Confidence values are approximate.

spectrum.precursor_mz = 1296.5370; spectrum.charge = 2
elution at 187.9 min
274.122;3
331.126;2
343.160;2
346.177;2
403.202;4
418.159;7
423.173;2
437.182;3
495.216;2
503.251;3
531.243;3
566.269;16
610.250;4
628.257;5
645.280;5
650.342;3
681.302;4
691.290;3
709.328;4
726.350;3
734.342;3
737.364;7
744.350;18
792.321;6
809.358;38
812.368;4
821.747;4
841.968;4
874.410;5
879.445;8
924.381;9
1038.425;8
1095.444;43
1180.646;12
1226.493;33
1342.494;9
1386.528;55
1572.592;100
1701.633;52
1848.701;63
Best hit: SSQDLNVFEWC[+57.0215]MGNDQDYNNR
Match probability: 0.99
Could also be: n/a
Formula: C107H154N32O40S2; Matched intensity: 86%; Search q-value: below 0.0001
Peaks accounted for:
m/z 403.202: y3
m/z 566.269: y4
m/z 681.302: y5
m/z 809.358: y6
m/z 924.381: y7
m/z 1038.425: y8
m/z 1095.444: y9
m/z 1226.493: y10
m/z 1386.528: y11
m/z 1572.592: y12
m/z 1701.633: y13
m/z 1848.701: y14
m/z 418.159: b4
m/z 531.243: b5
m/z 645.280: b6
m/z 744.350: b7
m/z 792.321: y6-NH3
m/z 628.257: b6-NH3
m/z 726.350: b7-H2O
m/z 874.410: b8-NH3
m/z 331.126: int. SQD
m/z 343.160: int. DLN

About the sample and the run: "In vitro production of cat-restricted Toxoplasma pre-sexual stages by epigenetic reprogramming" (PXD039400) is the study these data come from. Organisms in this study: Homo sapiens and Toxoplasma gondii RH. Sample details: strain: RH AP2XII-1 mAID / AP2XI-2 mAID; material: infected human foreskin fibroblast cells; genotype: AP2XII-1 and AP2XI-2 conditional double knockdown (auxin-inducible degron); treatment: indole-3-acetic acid (AP2 depletion); time: 48 h; medium: DMEM with 10% fetal bovine serum. Proteins were digested with trypsin. Spectra were acquired on Q Exactive HF.